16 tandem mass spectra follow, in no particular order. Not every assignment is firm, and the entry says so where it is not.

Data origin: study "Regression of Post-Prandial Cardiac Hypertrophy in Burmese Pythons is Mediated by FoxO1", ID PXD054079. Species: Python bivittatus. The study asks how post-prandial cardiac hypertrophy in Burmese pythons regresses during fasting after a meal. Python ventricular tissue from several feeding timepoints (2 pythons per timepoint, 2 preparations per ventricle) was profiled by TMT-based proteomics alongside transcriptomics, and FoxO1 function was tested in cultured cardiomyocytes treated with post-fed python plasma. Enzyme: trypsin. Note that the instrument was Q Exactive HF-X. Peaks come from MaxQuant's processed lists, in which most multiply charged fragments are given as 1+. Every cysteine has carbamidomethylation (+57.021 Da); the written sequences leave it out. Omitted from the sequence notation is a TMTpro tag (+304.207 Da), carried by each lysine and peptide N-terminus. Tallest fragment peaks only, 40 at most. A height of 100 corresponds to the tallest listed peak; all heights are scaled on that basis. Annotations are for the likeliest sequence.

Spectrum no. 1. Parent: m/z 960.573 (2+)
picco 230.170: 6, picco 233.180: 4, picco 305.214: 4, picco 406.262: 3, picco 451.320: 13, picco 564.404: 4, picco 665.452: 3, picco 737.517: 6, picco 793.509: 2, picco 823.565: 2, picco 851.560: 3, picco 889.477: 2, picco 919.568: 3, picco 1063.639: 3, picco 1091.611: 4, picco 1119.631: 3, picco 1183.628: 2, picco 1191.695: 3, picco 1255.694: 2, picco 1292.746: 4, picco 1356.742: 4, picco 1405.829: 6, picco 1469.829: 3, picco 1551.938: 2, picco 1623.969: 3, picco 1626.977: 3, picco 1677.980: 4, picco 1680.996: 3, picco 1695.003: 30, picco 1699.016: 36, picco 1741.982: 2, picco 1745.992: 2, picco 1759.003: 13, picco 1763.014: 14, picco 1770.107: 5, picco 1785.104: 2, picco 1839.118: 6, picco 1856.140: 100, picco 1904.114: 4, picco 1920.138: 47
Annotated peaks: 451.32 y(1) +K | 564.40 y(2) +I | 665.45 y(3) +T | 793.51 y(4) +Q | 1183.63 y(7) +NM[+15.9949]E | 737.52 b(1) +K | 851.56 b(2) +N | 1255.69 b(5) +M[+15.9949]EQ | 1356.74 b(6) +T | 1469.83 b(7) +I | 1119.63 y(7)-CH4SO | 1063.64 b(4)-CH4SO | 1191.70 b(5)-CH4SO | 1292.75 b(6)-CH4SO | 1405.83 b(7)-CH4SO | 823.57 a(2) | 1920.14 prec | 305.21 tag ion
Best candidate: KNM[+15.9949]EQTIK, probable, 90%
Elemental formula: C65[13C]21H149N15[15N]6O24S

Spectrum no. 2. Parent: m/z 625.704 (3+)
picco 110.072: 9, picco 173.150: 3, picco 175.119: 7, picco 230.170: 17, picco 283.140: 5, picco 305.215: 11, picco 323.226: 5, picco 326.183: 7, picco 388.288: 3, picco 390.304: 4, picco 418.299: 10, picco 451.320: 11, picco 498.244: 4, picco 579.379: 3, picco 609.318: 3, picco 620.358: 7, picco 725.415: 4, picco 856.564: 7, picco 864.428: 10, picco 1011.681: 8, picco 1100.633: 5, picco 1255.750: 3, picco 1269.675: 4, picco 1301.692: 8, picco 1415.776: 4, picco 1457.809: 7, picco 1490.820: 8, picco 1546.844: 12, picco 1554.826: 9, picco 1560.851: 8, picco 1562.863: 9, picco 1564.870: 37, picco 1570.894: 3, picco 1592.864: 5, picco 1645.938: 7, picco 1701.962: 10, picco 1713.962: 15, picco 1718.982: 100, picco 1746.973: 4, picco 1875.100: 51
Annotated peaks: 451.32 y(1) +K | 579.38 y(2) +Q | 1011.68 y(3) +K | 1255.75 y(5) +ED | 1457.81 y(7) +SD | 418.30 b(1) +I | 620.36 b(3) +SD | 864.43 b(5) +ED | 390.30 a(1) | 1875.10 prec | 305.22 tag ion
Best candidate: ISDEDKQK, probable, 90%
Elemental formula: C63[13C]21H142N14[15N]6O26

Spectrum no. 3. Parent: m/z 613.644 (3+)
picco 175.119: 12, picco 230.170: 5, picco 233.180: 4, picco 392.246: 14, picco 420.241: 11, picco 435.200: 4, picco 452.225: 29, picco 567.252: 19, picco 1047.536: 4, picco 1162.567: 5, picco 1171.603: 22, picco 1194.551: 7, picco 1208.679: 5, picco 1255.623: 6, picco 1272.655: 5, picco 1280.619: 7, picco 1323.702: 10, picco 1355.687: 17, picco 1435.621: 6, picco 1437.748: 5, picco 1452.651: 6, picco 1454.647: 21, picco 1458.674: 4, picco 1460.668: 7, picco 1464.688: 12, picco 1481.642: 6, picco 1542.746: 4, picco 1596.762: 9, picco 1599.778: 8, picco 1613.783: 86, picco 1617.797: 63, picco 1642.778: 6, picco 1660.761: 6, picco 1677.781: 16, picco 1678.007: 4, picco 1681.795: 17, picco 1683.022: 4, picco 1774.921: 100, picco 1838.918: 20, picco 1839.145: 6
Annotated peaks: 175.12 y(1) +R | 452.23 y(3) +NY | 567.25 y(4) +D | 1171.60 y(7) +GKD | 420.24 b(1) +D | 435.20 y(3)-NH3 | 1255.62 y(8)-NH3 | 1355.69 y(9)-CH4SO | 1208.68 b(6)-CH4SO | 1323.70 b(7)-CH4SO | 1437.75 b(8)-CH4SO | 392.25 a(1) | 1838.92 prec
Best candidate: DM[+15.9949]TGKDDNYR, secure, 99%
Elemental formula: C64[13C]14H125N17[15N]4O27S

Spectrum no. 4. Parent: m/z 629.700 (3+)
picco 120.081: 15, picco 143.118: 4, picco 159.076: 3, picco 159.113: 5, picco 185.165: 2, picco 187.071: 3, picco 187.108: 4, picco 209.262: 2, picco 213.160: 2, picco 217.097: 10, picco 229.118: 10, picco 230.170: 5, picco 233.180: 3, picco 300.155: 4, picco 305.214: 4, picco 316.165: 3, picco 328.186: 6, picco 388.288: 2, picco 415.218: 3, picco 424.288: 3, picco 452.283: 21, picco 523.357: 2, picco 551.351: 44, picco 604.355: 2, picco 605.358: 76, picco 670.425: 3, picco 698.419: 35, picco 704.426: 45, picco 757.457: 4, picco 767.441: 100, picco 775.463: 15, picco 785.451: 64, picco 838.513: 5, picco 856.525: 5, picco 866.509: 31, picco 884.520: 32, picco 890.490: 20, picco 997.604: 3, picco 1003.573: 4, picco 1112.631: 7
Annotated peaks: 704.43 y(5) | 775.46 y(6) +A | 890.49 y(7) +D | 997.60 b(3) +EMK | 1112.63 b(4) +D | 305.21 tag ion
Best candidate: EMKDAM[+15.9949]LRLR, probable, 85%
Elemental formula: C68[13C]14H145N19[15N]4O22S2

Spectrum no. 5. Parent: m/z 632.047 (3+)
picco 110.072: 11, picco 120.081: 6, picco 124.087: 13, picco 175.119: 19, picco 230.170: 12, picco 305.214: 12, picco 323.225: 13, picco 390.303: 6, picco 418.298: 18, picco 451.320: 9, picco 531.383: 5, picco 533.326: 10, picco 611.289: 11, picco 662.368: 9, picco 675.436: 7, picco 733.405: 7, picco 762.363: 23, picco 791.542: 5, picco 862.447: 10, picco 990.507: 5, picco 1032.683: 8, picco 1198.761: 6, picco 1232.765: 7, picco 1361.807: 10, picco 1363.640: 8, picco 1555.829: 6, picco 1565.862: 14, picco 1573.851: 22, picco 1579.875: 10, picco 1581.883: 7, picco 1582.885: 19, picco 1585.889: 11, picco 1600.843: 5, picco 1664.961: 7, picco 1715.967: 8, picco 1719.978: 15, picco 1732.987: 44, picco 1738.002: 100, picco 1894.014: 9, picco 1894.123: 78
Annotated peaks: 451.32 y(1) +K | 791.54 y(4) +ALR | 1361.81 y(10) | 533.33 b(2) +DL | 1894.12 prec | 305.21 tag ion
Best candidate: DLVGELGDALRK, favoured, 70%

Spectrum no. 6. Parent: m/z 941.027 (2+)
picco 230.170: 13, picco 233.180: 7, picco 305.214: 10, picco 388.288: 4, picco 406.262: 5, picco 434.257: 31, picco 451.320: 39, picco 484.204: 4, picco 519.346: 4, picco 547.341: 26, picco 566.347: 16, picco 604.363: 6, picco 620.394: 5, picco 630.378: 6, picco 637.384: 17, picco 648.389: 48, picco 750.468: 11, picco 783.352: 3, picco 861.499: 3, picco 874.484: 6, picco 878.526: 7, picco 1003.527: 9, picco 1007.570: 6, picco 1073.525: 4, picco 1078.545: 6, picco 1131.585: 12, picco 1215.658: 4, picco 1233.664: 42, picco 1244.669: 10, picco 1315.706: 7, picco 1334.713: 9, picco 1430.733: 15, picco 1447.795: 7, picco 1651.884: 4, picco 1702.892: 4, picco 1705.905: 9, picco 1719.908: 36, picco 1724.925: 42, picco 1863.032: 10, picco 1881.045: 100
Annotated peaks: 451.32 y(1) +K | 566.35 y(2) +D | 637.38 y(3) +A | 750.47 y(4) +L | 878.53 y(5) +Q | 1007.57 y(6) +E | 1233.66 y(8) +PE | 1334.71 y(9) +T | 1447.80 y(10) +L | 434.26 b(1) +E | 547.34 b(2) +L | 648.39 b(3) +T | 874.48 b(5) +PE | 1003.53 b(6) +E | 1131.59 b(7) +Q | 1244.67 b(8) +L | 1315.71 b(9) +A | 1430.73 b(10) +D | 861.50 y(5)-NH3 | 1215.66 y(8)-H2O | 630.38 b(3)-H2O | 406.26 a(1) | 519.35 a(2) | 620.39 a(3) | 1881.05 prec | 484.20 int PEEQ | 305.21 tag ion
Best candidate: ELTPEEQLADK, secure, 99%
Elemental formula: C70[13C]14H139N15[15N]4O28

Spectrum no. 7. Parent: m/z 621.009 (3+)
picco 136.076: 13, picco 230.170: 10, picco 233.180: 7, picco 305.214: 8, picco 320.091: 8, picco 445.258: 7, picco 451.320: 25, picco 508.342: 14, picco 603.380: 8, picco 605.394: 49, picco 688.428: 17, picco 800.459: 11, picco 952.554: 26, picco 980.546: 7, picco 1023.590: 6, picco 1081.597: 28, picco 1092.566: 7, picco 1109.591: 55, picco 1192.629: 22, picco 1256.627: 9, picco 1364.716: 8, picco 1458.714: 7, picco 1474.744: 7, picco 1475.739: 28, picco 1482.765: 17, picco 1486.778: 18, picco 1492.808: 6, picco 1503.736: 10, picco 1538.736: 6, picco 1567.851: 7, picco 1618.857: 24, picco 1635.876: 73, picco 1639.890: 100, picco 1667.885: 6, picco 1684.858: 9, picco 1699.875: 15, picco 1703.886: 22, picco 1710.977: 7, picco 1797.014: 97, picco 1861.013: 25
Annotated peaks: 451.32 y(1) +K | 508.34 y(2) +G | 605.39 y(3) +P | 980.55 b(5) | 1109.59 b(6) +E | 1256.63 b(7) +M[+15.9949] | 688.43 y(4)-CH4SO | 800.46 b(4)-NH3 | 1092.57 b(6)-NH3 | 1192.63 b(7)-CH4SO | 952.55 a(5) | 1081.60 a(6) | 1861.01 prec | 136.08 imm(Y) | 305.21 tag ion
Best candidate: LRDQYEM[+15.9949]PGK, secure, 99%
Elemental formula: C69[13C]14H135N17[15N]4O24S

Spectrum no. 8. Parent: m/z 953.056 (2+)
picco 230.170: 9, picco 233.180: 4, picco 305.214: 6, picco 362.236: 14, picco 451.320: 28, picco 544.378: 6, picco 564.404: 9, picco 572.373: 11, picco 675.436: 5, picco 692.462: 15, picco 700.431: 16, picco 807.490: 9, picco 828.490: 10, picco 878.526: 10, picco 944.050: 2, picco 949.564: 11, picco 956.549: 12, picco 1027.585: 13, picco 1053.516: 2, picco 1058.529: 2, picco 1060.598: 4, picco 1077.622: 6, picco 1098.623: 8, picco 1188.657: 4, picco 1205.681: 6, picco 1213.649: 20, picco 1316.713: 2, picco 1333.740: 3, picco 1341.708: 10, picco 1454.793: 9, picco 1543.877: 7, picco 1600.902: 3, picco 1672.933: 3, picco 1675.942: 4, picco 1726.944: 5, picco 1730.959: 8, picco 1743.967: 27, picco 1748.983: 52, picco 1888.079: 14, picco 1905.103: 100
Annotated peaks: 451.32 y(1) +K | 564.40 y(2) +I | 692.46 y(3) +Q | 807.49 y(4) +D | 878.53 y(5) +A | 949.56 y(6) +A | 1077.62 y(7) +Q | 1205.68 y(8) +Q | 1333.74 y(9) +Q | 1543.88 y(11) +PL | 362.24 b(1) +G | 572.37 b(3) +PL | 700.43 b(4) +Q | 828.49 b(5) +Q | 956.55 b(6) +Q | 1027.59 b(7) +A | 1098.62 b(8) +A | 1213.65 b(9) +D | 1341.71 b(10) +Q | 1454.79 b(11) +I | 675.44 y(3)-NH3 | 1060.60 y(7)-NH3 | 1188.66 y(8)-NH3 | 1316.71 y(9)-NH3 | 544.38 a(3) | 944.05 prec-H2O(2+) | 1905.10 prec | 305.21 tag ion
Best candidate: GPLQQQAADQIK, secure, 99%
Elemental formula: C71[13C]14H143N19[15N]4O25

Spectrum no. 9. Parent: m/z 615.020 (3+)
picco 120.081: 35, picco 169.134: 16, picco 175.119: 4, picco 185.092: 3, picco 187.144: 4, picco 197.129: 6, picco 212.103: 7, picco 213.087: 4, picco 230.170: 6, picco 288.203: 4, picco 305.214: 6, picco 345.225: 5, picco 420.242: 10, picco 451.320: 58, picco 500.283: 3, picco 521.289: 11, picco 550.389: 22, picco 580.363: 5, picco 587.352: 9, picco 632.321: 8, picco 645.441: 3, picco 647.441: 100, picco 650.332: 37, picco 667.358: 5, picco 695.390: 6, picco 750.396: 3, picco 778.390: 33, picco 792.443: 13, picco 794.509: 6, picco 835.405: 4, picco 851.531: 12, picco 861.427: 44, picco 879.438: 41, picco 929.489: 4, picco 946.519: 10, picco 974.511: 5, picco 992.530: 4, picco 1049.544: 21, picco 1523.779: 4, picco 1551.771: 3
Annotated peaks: 451.32 y(1) +K | 550.39 y(2) +V | 647.44 y(3) +P | 794.51 y(4) +F | 851.53 y(5) +G | 420.24 b(1) +D | 521.29 b(2) +T | 650.33 b(3) +E | 778.39 b(4) +Q | 879.44 b(5) +T | 992.53 b(6) +I | 1049.54 b(7) +G | 632.32 b(3)-H2O | 861.43 b(5)-H2O | 974.51 b(6)-H2O | 750.40 a(4) | 169.13 int PV-CO | 197.13 int PV | 120.08 imm(F) | 305.21 tag ion
Best candidate: DTEQTIGFPVK, secure, 99%
Elemental formula: C71[13C]14H137N15[15N]4O25

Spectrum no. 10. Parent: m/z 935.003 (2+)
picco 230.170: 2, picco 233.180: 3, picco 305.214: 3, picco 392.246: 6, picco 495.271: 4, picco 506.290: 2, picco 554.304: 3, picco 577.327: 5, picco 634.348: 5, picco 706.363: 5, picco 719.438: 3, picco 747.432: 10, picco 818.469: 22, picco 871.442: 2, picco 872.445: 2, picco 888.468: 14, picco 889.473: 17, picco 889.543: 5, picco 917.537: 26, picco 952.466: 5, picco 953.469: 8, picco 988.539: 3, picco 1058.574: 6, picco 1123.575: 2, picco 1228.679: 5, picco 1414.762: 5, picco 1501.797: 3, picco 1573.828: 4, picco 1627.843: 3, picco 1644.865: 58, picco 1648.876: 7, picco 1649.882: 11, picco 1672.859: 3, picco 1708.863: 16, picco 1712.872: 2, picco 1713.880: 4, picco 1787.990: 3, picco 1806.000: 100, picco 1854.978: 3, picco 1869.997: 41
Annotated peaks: 554.30 y(6) | 952.47 y(10) | 392.25 b(1) +S | 506.29 b(3) +GG | 577.33 b(4) +A | 634.35 b(5) +G | 747.43 b(6) +L | 818.47 b(7) +A | 917.54 b(8) +V | 888.47 y(10)-CH4SO | 1058.57 y(12)-CH4SO | 1228.68 y(14)-CH4SO | 719.44 a(6) | 889.54 a(8) | 305.21 tag ion
Best candidate: SGGAGLAVPGPM[+15.9949]GPAGPR, probable, 90%
Elemental formula: C74[13C]7H134N22[15N]2O24S

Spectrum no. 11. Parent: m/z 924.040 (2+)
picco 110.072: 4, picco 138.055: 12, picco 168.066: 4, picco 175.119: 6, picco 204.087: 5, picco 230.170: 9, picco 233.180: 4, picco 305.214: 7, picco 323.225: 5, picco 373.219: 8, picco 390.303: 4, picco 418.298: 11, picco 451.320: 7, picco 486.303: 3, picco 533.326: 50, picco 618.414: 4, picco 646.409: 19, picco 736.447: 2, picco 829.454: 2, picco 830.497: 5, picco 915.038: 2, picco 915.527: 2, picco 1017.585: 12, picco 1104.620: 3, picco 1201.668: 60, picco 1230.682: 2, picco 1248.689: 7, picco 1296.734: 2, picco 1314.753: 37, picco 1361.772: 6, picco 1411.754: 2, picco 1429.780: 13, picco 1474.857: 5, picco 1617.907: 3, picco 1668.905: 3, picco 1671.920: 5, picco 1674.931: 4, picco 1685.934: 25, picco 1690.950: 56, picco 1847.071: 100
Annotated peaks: 175.12 y(1) +R | 373.22 y(3) +PT | 486.30 y(4) +I | 736.45 y(6) +HI | 1017.59 y(9) +PPS | 1104.62 y(10) +S | 1201.67 y(11) +P | 1314.75 y(12) +I | 1429.78 y(13) +D | 418.30 b(1) +L | 533.33 b(2) +D | 646.41 b(3) +I | 830.50 b(5) +PS | 1248.69 b(9) | 1361.77 b(10) +I | 1474.86 b(11) +I | 1296.73 y(12)-H2O | 1230.68 b(9)-H2O | 390.30 a(1) | 618.41 a(3) | 915.04 prec-H2O(2+) | 915.53 prec-NH3(2+) | 1847.07 prec | 110.07 imm(H) | 305.21 tag ion
Best candidate: LDIPSPPSHIIPTR, secure, 99%
Elemental formula: C78[13C]7H140N20[15N]2O23

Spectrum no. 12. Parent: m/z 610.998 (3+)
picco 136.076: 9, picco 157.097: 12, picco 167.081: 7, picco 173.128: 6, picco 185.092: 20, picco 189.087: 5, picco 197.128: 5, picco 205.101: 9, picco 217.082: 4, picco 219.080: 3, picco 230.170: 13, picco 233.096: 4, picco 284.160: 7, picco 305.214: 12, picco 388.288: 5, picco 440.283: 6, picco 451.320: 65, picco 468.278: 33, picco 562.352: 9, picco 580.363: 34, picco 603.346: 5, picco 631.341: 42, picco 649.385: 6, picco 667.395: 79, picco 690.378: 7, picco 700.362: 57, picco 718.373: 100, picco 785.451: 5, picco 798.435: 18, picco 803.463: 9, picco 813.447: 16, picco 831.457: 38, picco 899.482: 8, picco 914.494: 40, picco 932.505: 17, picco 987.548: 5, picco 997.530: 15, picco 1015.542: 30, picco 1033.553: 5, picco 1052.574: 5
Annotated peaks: 451.32 y(1) +K | 580.36 y(2) +E | 667.40 y(3) +S | 798.44 y(4) +M | 899.48 y(5) +T | 468.28 b(1) +Y | 631.34 b(2) +Y | 718.37 b(3) +S | 831.46 b(4) +L | 932.51 b(5) +T | 1033.55 b(6) +T | 562.35 y(2)-H2O | 649.39 y(3)-H2O | 700.36 b(3)-H2O | 813.45 b(4)-H2O | 914.49 b(5)-H2O | 1015.54 b(6)-H2O | 440.28 a(1) | 603.35 a(2) | 690.38 a(3) | 803.46 a(4) | 189.09 int SE-CO | 205.10 int TM-CO | 217.08 int SE | 219.08 int MS | 233.10 int TM | 136.08 imm(Y) | 305.21 tag ion
Best candidate: YYSLTTMSEK, secure, 99%
Elemental formula: C70[13C]14H133N13[15N]4O25S

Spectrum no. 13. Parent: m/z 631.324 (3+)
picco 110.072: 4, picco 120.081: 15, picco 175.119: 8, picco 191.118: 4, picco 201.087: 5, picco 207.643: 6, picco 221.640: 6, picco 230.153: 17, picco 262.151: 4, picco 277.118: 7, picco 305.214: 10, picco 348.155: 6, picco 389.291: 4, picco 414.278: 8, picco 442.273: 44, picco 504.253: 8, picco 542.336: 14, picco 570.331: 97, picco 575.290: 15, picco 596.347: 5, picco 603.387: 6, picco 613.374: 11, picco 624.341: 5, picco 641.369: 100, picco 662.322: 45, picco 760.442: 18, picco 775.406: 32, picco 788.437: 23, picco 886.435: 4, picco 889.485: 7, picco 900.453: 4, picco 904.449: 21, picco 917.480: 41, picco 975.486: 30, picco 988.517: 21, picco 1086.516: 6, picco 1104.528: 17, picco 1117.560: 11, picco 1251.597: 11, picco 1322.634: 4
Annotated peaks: 175.12 y(1) +R | 262.15 y(2) +S | 504.25 y(4) +NQ | 575.29 y(5) +A | 662.32 y(6) +S | 775.41 y(7) +L | 904.45 y(8) +E | 975.49 y(9) +A | 1104.53 y(10) +E | 1251.60 y(11) +F | 1322.63 y(12) +A | 442.27 b(1) +H | 221.64 b(1)(2+) | 570.33 b(2) +Q | 641.37 b(3) +A | 788.44 b(4) +F | 917.48 b(5) +E | 988.52 b(6) +A | 1117.56 b(7) +E | 886.44 y(8)-H2O | 1086.52 y(10)-H2O | 624.34 b(3)-NH3 | 900.45 b(5)-NH3 | 414.28 a(1) | 542.34 a(2) | 613.37 a(3) | 760.44 a(4) | 889.49 a(5) | 201.09 int EA | 277.12 int FE | 348.16 int AFE | 110.07 imm(H) | 120.08 imm(F) | 305.21 tag ion
Best candidate: HQAFEAELSANQSR, secure, 99%
Elemental formula: C74[13C]7H127N23[15N]2O27

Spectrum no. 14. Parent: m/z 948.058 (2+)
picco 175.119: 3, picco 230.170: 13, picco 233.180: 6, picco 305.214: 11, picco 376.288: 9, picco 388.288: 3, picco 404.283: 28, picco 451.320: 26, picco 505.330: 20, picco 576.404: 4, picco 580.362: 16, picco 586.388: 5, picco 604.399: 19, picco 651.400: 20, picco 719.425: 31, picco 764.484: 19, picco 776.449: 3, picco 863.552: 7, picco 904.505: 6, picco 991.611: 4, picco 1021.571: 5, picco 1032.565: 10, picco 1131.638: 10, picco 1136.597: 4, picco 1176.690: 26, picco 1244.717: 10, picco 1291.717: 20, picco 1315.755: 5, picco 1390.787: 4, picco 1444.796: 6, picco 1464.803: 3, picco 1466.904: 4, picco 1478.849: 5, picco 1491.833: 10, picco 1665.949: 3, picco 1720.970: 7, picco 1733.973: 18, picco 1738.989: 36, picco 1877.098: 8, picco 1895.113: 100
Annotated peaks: 451.32 y(1) +K | 580.36 y(2) +E | 1390.79 y(9) | 1491.83 y(10) +T | 404.28 b(1) +V | 505.33 b(2) +T | 1315.76 b(9) | 1444.80 b(10) +E | 904.51 y(5)-NH3 | 1032.57 y(6)-NH3 | 376.29 a(1) | 1895.11 prec | 305.21 tag ion
Best candidate: VTLDLQNINEK, probable, 90%
Elemental formula: C71[13C]14H145N17[15N]4O26

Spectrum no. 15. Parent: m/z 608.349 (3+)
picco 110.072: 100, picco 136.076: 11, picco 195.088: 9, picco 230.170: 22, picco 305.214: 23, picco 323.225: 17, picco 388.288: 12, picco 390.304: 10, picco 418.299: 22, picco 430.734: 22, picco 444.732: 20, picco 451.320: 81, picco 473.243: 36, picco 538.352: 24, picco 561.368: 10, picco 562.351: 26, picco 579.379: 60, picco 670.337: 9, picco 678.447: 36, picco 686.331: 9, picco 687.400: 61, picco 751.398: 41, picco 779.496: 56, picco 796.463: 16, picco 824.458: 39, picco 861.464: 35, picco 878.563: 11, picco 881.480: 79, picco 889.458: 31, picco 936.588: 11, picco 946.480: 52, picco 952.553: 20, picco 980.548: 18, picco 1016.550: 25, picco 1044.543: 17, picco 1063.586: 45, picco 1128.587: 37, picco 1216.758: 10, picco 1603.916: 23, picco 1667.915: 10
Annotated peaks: 451.32 y(1) +K | 579.38 y(2) +Q | 678.45 y(3) +V | 779.50 y(4) +T | 878.56 y(5) +V | 418.30 b(1) +L | 751.40 b(4) +M[+15.9949]AD | 444.73 b(5)(2+) +H | 473.24 b(6)(2+) +G | 1044.54 b(7) +V | 561.37 y(2)-H2O | 562.35 y(2)-NH3 | 687.40 b(4)-CH4SO | 824.46 b(5)-CH4SO | 881.48 b(6)-CH4SO | 980.55 b(7)-CH4SO | 390.30 a(1) | 1016.55 a(7) | 195.09 int HG | 110.07 imm(H) | 305.21 tag ion
Best candidate: LM[+15.9949]ADHGVTVQK, secure, 99%
Elemental formula: C67[13C]14H137N17[15N]4O23S

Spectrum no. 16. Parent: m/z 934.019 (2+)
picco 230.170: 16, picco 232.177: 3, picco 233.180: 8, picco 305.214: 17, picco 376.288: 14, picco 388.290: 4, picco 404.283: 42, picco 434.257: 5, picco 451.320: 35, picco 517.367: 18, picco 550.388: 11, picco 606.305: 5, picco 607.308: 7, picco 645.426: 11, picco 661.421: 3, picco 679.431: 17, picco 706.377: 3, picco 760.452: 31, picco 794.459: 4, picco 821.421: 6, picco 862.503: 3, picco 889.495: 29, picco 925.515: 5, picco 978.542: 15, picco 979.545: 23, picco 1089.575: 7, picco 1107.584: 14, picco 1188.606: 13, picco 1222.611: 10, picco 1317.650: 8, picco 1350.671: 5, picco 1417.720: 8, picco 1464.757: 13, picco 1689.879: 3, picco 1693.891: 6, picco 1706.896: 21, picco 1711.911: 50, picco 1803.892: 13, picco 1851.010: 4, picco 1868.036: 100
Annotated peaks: 451.32 y(1) +K | 550.39 y(2) +V | 679.43 y(3) +E | 794.46 y(4) +D | 978.54 y(6) +PS | 1107.58 y(7) +E | 1222.61 y(8) +D | 1350.67 y(9) +Q | 404.28 b(1) +V | 517.37 b(2) +L | 645.43 b(3) +Q | 760.45 b(4) +D | 889.50 b(5) +E | 1188.61 b(8) +PSD | 1317.65 b(9) +E | 661.42 y(3)-H2O | 1089.58 y(7)-H2O | 376.29 a(1) | 305.21 tag ion
Best candidate: VLQDEPSDEVK, secure, 99%
Elemental formula: C69[13C]14H137N15[15N]4O28